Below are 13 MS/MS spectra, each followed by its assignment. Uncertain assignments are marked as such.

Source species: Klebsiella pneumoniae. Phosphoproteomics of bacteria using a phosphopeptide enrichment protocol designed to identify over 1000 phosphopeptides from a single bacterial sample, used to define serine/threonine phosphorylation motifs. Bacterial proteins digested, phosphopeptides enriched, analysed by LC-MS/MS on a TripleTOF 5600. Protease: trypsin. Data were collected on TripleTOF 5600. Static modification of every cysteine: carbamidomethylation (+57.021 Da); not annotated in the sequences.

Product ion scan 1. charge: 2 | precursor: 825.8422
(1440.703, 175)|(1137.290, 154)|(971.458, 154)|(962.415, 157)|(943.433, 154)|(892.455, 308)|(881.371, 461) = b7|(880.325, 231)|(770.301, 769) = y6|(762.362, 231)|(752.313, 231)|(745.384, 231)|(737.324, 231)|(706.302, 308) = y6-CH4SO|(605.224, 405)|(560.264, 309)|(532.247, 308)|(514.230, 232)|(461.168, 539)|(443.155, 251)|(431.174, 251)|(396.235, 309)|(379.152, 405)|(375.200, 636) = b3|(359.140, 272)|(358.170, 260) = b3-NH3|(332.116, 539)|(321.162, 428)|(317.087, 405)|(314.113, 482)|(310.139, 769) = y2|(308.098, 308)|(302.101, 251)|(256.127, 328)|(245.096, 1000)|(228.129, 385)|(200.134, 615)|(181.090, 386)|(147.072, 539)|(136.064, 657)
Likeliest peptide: NLFCSCVPM[Oxidation]SEYQ 0.90
Theoretical neutral mass: 1649.6524 Da | Stretches of unproven order: N1-F3, C4-V7, P8-E11, Y12-Q13

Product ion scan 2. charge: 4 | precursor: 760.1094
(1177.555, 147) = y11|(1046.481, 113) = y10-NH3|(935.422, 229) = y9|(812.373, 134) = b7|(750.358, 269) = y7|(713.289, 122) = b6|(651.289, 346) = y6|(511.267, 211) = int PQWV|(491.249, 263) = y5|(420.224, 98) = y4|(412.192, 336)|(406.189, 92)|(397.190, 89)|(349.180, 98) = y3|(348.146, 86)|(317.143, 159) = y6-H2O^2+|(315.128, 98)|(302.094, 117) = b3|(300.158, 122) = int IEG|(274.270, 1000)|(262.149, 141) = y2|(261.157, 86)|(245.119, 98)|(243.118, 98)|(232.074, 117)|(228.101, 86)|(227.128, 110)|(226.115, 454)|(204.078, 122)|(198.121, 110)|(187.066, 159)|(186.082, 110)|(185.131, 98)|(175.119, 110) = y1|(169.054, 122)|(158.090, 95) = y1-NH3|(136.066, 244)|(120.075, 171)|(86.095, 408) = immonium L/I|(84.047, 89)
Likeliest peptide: DADPQWVIEGLMTGSFLNQGQVCAASSR 0.90
Theoretical neutral mass: 3036.4070 Da | Stretches of unproven order: D1-D3, P4-W6, I8-L17, N18-Q19, G20-Q21

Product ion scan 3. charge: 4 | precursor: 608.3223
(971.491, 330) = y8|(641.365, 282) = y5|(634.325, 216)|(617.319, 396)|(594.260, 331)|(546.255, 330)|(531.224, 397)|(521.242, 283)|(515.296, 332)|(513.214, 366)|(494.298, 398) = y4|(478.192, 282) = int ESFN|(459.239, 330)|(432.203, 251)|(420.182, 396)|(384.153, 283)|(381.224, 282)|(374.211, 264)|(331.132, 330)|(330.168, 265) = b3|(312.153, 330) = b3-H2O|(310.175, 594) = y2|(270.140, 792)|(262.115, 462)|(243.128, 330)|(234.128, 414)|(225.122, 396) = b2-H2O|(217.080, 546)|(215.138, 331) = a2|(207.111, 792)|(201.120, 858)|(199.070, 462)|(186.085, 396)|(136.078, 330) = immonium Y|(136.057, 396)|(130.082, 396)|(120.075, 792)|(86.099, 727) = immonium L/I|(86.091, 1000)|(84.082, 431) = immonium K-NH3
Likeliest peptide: LESFNAVSSLILGQSENFIAYK 0.60

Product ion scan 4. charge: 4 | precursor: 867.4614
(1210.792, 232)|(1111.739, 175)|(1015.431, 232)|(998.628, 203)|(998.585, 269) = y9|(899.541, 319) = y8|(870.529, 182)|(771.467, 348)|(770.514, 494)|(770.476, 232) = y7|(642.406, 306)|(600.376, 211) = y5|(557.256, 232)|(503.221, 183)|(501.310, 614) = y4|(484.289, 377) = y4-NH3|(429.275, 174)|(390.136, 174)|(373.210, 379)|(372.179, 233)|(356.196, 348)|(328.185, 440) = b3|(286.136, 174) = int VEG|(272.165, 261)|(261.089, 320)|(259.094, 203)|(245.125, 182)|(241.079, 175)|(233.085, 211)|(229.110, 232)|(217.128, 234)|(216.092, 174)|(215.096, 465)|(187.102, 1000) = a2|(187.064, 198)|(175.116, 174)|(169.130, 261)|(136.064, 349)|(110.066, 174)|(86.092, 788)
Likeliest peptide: DVLMEEIIANYHANTQDAEVVLVEGLVPTRK 0.60

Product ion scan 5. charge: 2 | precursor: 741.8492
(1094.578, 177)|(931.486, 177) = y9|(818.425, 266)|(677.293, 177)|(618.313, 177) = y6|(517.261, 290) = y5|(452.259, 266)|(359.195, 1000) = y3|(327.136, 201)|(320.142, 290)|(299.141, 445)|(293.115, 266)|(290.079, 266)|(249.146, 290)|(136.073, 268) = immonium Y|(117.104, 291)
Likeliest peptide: VCEYIAETSAPDK 0.90
Theoretical neutral mass: 1481.6708 Da | Stretches of unproven order: V1-Y4, I5-E7, S9-A10, P11-K13

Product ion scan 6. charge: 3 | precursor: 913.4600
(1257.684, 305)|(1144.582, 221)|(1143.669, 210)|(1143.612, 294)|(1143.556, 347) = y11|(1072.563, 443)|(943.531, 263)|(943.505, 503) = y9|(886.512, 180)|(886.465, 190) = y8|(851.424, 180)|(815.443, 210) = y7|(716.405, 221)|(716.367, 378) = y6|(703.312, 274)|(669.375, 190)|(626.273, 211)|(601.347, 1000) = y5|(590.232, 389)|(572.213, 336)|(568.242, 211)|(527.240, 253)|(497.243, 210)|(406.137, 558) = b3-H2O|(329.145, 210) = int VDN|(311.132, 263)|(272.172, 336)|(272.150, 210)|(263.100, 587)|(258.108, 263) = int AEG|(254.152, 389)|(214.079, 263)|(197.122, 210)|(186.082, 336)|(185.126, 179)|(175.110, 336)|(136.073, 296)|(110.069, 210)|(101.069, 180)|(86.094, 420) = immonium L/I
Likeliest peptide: EFM[Oxidation]TTLQTGDLGTAIAEGAVDNAQLR 0.60

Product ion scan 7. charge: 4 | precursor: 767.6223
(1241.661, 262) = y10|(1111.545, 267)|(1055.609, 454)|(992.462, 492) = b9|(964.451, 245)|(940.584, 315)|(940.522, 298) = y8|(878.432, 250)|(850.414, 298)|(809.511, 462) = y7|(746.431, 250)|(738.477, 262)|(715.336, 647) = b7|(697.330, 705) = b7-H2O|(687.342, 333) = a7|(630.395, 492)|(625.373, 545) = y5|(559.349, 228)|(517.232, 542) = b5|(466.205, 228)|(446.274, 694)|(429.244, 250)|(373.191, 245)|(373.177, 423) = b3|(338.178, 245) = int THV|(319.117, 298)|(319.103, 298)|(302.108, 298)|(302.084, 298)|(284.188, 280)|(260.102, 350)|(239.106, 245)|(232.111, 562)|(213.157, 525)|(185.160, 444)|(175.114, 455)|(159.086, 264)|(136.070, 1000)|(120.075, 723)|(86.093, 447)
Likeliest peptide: RTDGSPTYNFCVVVDDWDMAITHVIR 0.90
Theoretical neutral mass: 3066.4328 Da | Stretches of unproven order: R1-D3, G4-S5, P6-T7, Y8-N9, F10-D16, W17-D18, A20-I21, T22-R26

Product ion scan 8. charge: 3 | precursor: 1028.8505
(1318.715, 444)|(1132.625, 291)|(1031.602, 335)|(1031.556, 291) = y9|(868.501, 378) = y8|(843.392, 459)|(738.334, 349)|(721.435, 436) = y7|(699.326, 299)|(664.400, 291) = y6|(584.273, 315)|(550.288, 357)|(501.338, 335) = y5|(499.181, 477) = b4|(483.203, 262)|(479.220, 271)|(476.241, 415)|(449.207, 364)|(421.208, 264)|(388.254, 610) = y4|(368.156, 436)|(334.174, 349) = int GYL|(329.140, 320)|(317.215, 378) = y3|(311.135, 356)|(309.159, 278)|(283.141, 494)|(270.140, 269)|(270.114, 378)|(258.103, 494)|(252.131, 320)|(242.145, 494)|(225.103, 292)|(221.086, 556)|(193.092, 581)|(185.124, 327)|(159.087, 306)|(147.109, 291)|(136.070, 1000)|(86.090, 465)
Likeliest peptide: YGYDISGPATTAQEAIQWTYFGYLAAVK 0.90
Theoretical neutral mass: 3083.4917 Da | Stretches of unproven order: Y1-D4, I5-T19, A26-K28

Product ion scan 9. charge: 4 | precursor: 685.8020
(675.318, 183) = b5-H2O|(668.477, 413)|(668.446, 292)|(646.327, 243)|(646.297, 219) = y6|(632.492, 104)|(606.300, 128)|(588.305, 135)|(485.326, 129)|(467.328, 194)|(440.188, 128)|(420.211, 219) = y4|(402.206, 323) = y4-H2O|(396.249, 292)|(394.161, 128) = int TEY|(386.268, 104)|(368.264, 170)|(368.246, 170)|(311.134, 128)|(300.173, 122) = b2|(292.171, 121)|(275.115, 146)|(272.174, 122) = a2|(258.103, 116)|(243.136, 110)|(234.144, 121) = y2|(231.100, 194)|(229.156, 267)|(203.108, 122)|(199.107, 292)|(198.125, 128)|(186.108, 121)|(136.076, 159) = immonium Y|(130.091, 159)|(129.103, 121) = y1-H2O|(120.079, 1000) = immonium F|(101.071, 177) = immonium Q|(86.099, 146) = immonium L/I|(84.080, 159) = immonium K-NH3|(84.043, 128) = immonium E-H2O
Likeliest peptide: WLTEYFQQAEGDFFACTPEEGSK 0.60

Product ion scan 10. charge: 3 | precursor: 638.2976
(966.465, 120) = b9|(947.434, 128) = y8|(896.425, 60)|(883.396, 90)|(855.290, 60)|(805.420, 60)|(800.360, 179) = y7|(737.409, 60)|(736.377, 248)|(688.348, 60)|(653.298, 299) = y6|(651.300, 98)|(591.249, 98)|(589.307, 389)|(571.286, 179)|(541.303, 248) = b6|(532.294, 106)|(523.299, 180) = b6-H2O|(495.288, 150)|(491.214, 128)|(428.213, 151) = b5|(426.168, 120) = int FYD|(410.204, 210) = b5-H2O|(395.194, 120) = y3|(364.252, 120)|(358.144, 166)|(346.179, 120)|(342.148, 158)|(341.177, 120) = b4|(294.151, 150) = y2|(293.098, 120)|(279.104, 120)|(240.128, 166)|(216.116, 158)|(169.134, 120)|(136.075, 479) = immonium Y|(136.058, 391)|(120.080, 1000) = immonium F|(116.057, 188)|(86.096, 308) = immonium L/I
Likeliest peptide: SPVGSIFYDFFGSNTM[Oxidation]K 0.99
Theoretical neutral mass: 1911.8713 Da | Stretches of unproven order: S1-G4, F7-D9, G12-N14, M16-K17

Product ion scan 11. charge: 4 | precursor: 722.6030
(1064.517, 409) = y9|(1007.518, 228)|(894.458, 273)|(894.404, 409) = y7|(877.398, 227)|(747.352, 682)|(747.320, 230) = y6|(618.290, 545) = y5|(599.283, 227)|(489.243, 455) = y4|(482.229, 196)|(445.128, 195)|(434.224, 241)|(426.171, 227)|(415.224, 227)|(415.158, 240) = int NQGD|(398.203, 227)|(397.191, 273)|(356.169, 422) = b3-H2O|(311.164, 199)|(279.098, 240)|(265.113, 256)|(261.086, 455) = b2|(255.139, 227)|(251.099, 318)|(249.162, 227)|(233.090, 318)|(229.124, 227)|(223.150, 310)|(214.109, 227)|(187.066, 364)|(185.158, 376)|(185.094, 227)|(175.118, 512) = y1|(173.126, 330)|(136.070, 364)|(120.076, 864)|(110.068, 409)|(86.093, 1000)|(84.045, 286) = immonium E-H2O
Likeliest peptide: EMILSYLNQGDFIGELGLFEEGQER 0.90
Theoretical neutral mass: 2886.3746 Da | Stretches of unproven order: E1-M2, I3-L16, G17-L18, G22-E24

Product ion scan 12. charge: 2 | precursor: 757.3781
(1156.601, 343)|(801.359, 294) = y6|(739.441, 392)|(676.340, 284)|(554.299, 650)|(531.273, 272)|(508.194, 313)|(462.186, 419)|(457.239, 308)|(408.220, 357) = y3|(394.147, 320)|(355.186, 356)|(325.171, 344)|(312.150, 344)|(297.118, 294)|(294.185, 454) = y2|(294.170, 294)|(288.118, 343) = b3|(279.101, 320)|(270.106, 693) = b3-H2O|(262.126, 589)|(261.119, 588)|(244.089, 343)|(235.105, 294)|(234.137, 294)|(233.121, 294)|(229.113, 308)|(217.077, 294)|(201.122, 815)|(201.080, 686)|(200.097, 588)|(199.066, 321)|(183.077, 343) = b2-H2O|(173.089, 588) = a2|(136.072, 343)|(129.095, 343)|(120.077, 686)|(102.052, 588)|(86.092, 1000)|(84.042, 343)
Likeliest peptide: AESLAQLFMDNFK 0.90
Theoretical neutral mass: 1512.7283 Da | Stretches of unproven order: A1-S3, L4-L7, F8-D10, F12-K13

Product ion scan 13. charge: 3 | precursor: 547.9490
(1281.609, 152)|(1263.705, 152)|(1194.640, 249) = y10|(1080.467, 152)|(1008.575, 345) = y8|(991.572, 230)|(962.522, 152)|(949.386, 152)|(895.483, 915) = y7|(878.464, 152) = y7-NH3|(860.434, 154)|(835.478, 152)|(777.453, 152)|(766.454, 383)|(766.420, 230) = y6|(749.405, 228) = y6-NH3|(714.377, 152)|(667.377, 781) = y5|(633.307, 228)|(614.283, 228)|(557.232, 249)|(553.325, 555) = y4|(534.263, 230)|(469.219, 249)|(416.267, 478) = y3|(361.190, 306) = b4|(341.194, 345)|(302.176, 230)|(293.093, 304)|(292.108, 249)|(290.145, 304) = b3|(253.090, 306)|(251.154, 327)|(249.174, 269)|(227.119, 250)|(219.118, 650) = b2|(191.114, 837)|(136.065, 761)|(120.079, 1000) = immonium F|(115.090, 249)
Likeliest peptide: AFAASGELEVNHLQR 0.99
Theoretical neutral mass: 1640.8271 Da | Stretches of unproven order: A1-F2, G6-E7, L13-R15